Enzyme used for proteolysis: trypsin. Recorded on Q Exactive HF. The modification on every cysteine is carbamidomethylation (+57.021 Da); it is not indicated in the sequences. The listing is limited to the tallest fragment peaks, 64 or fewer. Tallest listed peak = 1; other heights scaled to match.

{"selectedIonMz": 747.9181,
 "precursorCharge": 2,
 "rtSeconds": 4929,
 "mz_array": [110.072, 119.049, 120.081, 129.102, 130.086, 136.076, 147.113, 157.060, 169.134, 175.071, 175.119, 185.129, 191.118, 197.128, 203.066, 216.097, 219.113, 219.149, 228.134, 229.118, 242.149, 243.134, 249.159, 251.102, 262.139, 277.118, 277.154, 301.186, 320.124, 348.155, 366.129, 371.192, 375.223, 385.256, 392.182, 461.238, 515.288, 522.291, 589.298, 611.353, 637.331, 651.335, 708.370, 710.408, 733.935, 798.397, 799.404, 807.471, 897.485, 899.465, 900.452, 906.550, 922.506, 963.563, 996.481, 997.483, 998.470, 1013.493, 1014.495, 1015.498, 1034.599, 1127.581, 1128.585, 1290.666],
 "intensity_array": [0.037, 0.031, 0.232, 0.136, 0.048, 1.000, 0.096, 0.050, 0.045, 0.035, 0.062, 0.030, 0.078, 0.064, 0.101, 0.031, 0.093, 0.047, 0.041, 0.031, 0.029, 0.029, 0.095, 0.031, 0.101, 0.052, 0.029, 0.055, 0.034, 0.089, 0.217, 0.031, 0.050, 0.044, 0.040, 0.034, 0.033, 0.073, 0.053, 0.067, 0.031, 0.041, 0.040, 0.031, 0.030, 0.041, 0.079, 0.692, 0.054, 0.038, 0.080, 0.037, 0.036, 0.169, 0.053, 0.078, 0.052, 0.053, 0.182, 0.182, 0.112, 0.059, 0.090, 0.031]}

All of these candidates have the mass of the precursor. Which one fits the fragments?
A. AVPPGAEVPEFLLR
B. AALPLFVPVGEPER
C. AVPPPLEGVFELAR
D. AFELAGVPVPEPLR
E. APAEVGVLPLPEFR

D: AFELAGVPVPEPLR. Matched fragment ions of the b and y series: 1 for A, 1 for B, 1 for C, 10 for D and 1 for E.

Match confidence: 99%
Assignments:
y1 175.119
y3 385.256
y5 611.353
y7 807.471
y9 963.563
y10 1034.599
b2 219.113
b3 348.155
b4 461.238
b6 589.298
a2 191.118
int(AGV) 228.134
int(LAG) 242.149
int(ELAG) 371.192
immonium F 120.081